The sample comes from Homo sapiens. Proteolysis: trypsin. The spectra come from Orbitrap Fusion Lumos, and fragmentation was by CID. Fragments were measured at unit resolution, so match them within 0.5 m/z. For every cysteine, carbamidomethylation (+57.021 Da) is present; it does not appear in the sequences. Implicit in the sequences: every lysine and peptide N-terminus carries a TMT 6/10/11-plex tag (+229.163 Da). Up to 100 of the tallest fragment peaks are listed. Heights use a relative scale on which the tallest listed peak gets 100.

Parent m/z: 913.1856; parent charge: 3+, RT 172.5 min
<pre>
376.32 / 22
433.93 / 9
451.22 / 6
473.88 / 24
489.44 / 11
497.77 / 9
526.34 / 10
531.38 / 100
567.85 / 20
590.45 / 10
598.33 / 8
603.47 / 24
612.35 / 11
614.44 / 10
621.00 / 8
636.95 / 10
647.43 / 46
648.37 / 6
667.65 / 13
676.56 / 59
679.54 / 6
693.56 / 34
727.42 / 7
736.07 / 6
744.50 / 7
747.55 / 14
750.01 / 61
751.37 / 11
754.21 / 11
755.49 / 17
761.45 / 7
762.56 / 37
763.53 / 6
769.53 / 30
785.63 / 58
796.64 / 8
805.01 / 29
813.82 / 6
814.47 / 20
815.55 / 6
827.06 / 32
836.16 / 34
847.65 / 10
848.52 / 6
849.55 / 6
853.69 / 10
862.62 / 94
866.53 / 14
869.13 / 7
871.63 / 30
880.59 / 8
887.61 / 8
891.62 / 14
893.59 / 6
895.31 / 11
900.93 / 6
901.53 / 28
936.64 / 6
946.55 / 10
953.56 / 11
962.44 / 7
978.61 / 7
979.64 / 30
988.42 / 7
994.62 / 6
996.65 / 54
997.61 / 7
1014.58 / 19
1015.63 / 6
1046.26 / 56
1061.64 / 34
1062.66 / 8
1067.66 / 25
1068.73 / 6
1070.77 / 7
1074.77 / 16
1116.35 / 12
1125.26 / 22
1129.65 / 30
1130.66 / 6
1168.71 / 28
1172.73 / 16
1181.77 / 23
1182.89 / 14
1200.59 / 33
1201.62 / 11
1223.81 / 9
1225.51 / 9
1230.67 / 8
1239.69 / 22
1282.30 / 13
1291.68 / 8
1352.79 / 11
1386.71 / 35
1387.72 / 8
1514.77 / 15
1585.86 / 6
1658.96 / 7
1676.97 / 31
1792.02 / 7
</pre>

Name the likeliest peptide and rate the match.
FKPDDPNLLATASFDGTIK
Match probability: 99%

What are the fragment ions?
b(5)++ 531.38, b(12)-H2O++ 862.62, b(9)++ 750.01, b(10)++ 785.63, b(15)++ 1046.26, y(7) 996.65, y(4) 647.43, y(5) 762.56, b(8)++ 693.56, b(11)++ 836.16, b(5) 1061.64, b(11)-H2O++ 827.06, y(14) 1676.97, b(14)-H2O++ or y(7)-NH3 979.64, b(12)++ 871.63, y(9) 1168.71, y(8) 1067.66, b(4)++ 473.88, y(10) 1239.69, y(1) 376.32, b(17)++ 1125.26, b(16)++ 1074.77, y(6)-H2O 891.62, b(17)-H2O++ 1116.35, y(2) 489.44, y(11) 1352.79, b(7)++ 636.95, b(4) 946.55, y(3) 590.45, b(5) isotope 1062.66, y(15)-H2O++ 887.61, y(7) isotope 997.61, y(7)-H2O 978.61, y(14)-H2O 1658.96, y(5)-H2O 744.50, y(15) 1792.02, y(5) isotope 763.53, y(8) isotope 1068.73, y(4) isotope 648.37

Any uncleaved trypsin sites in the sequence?
None were missed.

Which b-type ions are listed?
b4, b5, b7, b8, b9, b10, b11, b12, b15, b16 and b17.